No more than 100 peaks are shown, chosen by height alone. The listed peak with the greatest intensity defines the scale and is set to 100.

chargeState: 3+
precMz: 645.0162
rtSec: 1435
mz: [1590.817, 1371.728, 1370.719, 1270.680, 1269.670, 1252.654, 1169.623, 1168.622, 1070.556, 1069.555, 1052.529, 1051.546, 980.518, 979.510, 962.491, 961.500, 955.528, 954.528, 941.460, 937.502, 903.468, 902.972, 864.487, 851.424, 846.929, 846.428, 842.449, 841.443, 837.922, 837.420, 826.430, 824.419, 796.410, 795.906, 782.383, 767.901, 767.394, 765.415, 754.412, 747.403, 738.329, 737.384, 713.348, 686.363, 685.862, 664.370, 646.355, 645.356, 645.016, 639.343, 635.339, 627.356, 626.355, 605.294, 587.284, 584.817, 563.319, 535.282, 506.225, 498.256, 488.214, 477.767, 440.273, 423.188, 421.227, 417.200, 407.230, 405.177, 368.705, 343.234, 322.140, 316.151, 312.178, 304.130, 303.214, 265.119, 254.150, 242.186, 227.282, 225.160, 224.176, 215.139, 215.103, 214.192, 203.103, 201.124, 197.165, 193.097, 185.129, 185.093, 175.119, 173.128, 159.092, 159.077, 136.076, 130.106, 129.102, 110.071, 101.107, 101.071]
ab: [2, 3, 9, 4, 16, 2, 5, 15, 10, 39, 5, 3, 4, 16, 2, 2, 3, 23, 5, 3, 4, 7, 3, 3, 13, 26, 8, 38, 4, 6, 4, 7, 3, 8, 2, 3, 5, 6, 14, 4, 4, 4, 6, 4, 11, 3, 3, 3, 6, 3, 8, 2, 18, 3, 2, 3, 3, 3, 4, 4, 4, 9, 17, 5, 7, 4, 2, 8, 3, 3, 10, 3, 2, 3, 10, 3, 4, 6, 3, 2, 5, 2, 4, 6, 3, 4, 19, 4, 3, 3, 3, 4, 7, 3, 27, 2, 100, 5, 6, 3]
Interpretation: KITGYTTVDISQWHRK
Posterior probability: 99%
PTMs: none | Molecular formula: C87H137N25O25 | Monoisotopic mass: 1932.0217 Da | Precursor error: +2.6 ppm | Share of listed intensity explained: 87% | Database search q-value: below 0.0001 | Observed mass: 1932.027 Da | Order taken from the database: R15-K16
Annotated peaks: 129.102 y1-H2O; 1069.555 y8; 841.443 y6; 136.076 imm Y; 846.428 y14++; 954.528 y7; 626.355 y4; 440.273 y3; 979.510 b9; 1269.670 y10; 1168.622 y9; 754.412 y5; 846.929 y14++ isotope; 685.862 y11++; 303.214 y2; 1070.556 y8 isotope; 322.140 TGY internal; 1370.719 y11; 477.767 y7++; 635.339 y10++; 795.906 y13++; 842.449 y6 isotope; 902.972 y15++; 421.227 y6++; 824.419 y6-NH3; 159.092 imm W; 242.186 b2; 765.415 b7; 101.107 a1; 214.192 a2; 837.420 y14-H2O++; 645.016 precursor+++; 423.188 TGYT internal; 767.394 y12++; 1052.529 y8-NH3; 110.071 imm H; 224.176 b2-H2O; 1169.623 y9 isotope; 1270.680 y10 isotope; 747.403 b7-H2O; 980.518 b9 isotope; 737.384 y5-NH3; 837.922 y14-H2O++ isotope; 417.200 TTVD internal; 686.363 y11++ isotope; 903.468 y15++ isotope; 173.128 TV-CO internal; 201.124 TV internal; 215.103 VD internal; 955.528 y7 isotope; 265.119 YT internal; 203.103 TT internal; 316.151 TVD internal; 304.130 TGY-H2O internal; 563.319 b5; 535.282 y8++; 937.502 y7-NH3; 101.071 imm Q; 584.817 y9++; 343.234 b3; 864.487 b8; 645.356 precursor+++ isotope; 1371.728 y11 isotope; 1051.546 y8-H2O; 159.077 TG internal; 185.093 TT-H2O internal; 796.410 y13++ isotope; 639.343 precursor-NH3+++; 664.370 b6; 767.901 y12++ isotope; 627.356 y4 isotope; 215.139 IT internal; 1252.654 y10-NH3; 130.106 y1-H2O isotope; 961.500 b9-H2O; 1590.817 y13; 225.160 b2-NH3; 962.491 b9-NH3

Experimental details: Proteolysis: trypsin. Ion dissociation was performed by HCD.